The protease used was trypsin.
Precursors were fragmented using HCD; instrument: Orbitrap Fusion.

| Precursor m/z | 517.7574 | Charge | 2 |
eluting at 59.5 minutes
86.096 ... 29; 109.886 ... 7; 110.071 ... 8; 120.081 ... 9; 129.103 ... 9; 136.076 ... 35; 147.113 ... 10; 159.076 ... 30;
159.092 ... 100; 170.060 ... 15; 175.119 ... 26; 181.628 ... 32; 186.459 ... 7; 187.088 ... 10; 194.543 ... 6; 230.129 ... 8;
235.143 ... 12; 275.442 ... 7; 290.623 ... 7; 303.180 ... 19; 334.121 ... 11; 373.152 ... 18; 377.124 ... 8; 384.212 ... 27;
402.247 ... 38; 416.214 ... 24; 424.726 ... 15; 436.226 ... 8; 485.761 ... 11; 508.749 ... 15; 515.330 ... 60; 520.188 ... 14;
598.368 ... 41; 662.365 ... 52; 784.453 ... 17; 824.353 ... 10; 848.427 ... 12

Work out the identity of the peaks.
{"y1": 175.119, "y4": 515.330, "y5": 662.365, "y7": 848.427, "y7++": 424.726, "b3": 373.152, "b4": 520.188, "y5-CH4SO": 598.368, "a2": 230.129, "p-CH4SO++": 485.761, "p-H2O++": 508.749, "immonium L/I": 86.096, "immonium W": 159.092}

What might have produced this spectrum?
WADM[+15.9949]QLVR [95%]